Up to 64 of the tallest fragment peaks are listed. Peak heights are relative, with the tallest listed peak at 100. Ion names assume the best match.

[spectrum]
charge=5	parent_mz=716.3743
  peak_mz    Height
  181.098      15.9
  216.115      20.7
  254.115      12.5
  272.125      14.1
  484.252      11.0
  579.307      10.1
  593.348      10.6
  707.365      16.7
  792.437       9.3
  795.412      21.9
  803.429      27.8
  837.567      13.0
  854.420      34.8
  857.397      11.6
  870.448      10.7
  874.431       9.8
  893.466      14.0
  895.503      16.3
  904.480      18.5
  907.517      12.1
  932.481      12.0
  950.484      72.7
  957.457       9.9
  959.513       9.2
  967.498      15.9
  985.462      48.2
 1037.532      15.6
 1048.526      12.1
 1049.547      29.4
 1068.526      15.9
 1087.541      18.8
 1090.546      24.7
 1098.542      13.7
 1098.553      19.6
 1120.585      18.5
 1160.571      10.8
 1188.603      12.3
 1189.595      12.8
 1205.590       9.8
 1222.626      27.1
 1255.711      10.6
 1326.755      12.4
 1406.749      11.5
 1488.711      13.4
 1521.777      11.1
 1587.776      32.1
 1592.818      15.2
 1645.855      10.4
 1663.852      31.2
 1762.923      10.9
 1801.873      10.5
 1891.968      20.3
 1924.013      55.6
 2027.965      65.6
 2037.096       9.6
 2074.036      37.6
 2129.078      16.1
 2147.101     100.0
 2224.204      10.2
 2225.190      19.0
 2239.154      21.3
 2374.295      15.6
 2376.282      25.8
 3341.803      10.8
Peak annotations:
m/z 579.307: y5
m/z 707.365: y6
m/z 857.397: b7
m/z 893.466: y8
m/z 932.481: y9-H2O
m/z 950.484: y9
m/z 967.498: b17++
m/z 985.462: b8
m/z 1049.547: y10
m/z 1098.542: b9
m/z 1120.585: y11
Assignment: MPYLSHQQLPAGILPM[Carbamidomethyl]VPEVAQAVGVSQGHHTK
ID confidence: less likely
Other contenders: MPYLSHQQLPAGILPMVPE[Carbamidomethyl]VAQAVGVSQGHHTK [less likely]
These differ only in where the modification sits.
Precursor neutral mass: 3576.835 Da

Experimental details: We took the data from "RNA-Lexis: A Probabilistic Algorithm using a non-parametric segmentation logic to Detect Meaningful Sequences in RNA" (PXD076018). In terms of species, the sample is from Homo sapiens. Proteolytic enzyme: trypsin. Instrument: Orbitrap Exploris 480. Fragment m/z values are singly charged equivalents where a charge could be assigned, and as recorded otherwise.